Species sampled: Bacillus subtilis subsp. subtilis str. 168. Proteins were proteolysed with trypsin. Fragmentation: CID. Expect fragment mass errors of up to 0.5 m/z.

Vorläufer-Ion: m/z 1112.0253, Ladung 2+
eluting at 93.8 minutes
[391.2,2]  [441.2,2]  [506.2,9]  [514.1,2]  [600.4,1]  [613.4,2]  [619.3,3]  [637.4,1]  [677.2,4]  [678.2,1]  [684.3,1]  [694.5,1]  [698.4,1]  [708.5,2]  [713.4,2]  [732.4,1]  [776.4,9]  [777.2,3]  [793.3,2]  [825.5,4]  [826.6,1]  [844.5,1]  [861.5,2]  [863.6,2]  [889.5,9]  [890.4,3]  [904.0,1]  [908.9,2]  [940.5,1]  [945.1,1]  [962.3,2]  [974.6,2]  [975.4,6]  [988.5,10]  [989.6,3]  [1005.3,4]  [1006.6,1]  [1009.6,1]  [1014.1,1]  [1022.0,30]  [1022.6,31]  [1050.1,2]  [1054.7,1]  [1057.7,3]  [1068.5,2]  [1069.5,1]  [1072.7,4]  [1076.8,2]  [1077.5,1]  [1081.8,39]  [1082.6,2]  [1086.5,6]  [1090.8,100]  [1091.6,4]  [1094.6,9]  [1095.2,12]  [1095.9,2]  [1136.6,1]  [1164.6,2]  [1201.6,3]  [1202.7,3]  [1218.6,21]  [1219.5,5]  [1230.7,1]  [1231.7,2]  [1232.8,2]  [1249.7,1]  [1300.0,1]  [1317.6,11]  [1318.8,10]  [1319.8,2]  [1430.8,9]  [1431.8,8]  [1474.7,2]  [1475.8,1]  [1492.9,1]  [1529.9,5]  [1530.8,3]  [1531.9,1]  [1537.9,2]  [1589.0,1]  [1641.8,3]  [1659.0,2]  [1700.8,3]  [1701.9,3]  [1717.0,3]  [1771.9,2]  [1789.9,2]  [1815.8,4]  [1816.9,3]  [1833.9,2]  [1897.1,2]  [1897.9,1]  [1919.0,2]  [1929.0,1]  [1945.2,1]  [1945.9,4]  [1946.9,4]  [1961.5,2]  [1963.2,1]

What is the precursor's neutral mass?
(m/z − 1.00728) × 2 = 2222.036 Da.

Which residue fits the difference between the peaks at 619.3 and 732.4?
Between the peaks lies a gap of 113.1, matching leucine or isoleucine (L/I), for which the residue mass is 113.1.

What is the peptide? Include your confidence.
[Carbamyl]-HPETGEVLVNENELIDEDK (prob. 0.90)

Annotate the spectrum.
[(391.2, "y_3"), (506.2, "y_4"), (619.3, "y_5"), (732.4, "y_6"), (776.4, "b_7-NH3"), (777.2, "b_7-NH3 iso1"), (793.3, "b_7"), (889.5, "b_8-NH3"), (890.4, "b_8-NH3 iso1"), (975.4, "y_8"), (988.5, "b_9-NH3"), (989.6, "b_9-NH3 iso1"), (1022.0, "y_18++"), (1086.5, "y_9-H2O"), (1201.6, "y_10-NH3"), (1202.7, "y_10-NH3 iso1"), (1218.6, "y_10"), (1219.5, "y_10 iso1"), (1317.6, "y_11"), (1318.8, "y_11 iso1"), (1430.8, "y_12"), (1431.8, "y_12 iso1"), (1529.9, "y_13"), (1530.8, "y_13 iso1"), (1641.8, "y_14-NH3"), (1659.0, "y_14"), (1700.8, "b_15-NH3"), (1701.9, "b_15-NH3 iso1"), (1815.8, "b_16-NH3"), (1945.9, "y_17"), (1946.9, "y_17 iso1")]

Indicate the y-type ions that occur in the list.
y3, y4, y5, y6, y8, y10, y11, y12, y13, y14, y17 and y18.

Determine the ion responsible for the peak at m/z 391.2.
The peak at m/z 391.2 is the ion y_3, which here means the last 3 residues (EDK), charge 1+.